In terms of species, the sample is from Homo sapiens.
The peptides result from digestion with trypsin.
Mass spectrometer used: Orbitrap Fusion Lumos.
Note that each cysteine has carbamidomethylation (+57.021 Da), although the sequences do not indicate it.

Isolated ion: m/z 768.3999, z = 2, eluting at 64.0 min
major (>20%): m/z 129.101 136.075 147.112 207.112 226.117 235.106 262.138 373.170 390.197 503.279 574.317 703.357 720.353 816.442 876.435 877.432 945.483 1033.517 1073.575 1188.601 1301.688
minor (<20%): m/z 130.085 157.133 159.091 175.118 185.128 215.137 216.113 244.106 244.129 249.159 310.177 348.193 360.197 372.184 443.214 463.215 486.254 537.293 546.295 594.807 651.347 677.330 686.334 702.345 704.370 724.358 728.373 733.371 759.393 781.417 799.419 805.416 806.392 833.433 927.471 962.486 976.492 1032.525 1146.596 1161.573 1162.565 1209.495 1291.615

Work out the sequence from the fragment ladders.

Precursor record: m/z 768.3999 | charge 2+ | neutral mass 1534.785 Da.

y-ion series, C-terminus onward, starting at 19.018 (water plus a proton):
y1 147.112: +128.094 = K
y2 262.138: +115.026 = D
y3 390.197: +128.059 = Q
y4 503.279: +113.082 = L/I
y5 574.317: +71.038 = A
y6 703.357: +129.040 = E
y7 816.442: +113.085 = L/I
y8 945.483: +129.041 = E
y9 1073.575: +128.092 = K
y10 1188.601: +115.026 = D
y11 1301.688: +113.087 = L/I
Last y -> MH+ (whole peptide): 234.10 = perhaps A + Y, or F + S, or H + P (order unknown)

Starting from a proton (1.007), the b series reads from the N-terminus:
b2 235.106: +234.099 = perhaps A + Y, or F + S, or H + P (order unknown)
b3 348.193: +113.087 = L/I
b4 463.215: +115.022 = D
b6 720.353: +257.138 = perhaps E + K, or R + T (order unknown)
b7 833.433: +113.080 = L/I
b8 962.486: +129.053 = E
b9 1033.517: +71.031 = A
b10 1146.596: +113.079 = L/I
Final b -> MH+ less water: 371.19 = a stretch of undetermined residues

From these steps alone: <gap 234.099>LDKELEALQDK. L is written for L/I.

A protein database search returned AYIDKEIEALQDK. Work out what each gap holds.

Gap 234.099 -> AY (234.100)
The peptide's calculated mass is 1534.788 Da.

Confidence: 0.99
Ion assignments:
129.101: y1-18
130.085: y1-17
136.075: immonium Y
147.112: y1
157.133: internal-AL-28
185.128: internal-AL
207.112: a2
235.106: b2
244.129: y2-18
262.138: y2
348.193: b3
372.184: y3-18
373.170: y3-17
390.197: y3
443.214: internal-EIEA
463.215: b4
486.254: y4-17
503.279: y4
537.293: y9(2+)
574.317: y5
594.807: y10(2+)
651.347: y11(2+)
686.334: y6-17
702.345: b6-18
703.357: y6
720.353: b6
724.358: y12-17(2+)
759.393: p-18(2+)
799.419: y7-17
816.442: y7
833.433: b7
927.471: y8-18
945.483: y8
962.486: b8
1033.517: b9
1073.575: y9
1146.596: b10
1188.601: y10
1301.688: y11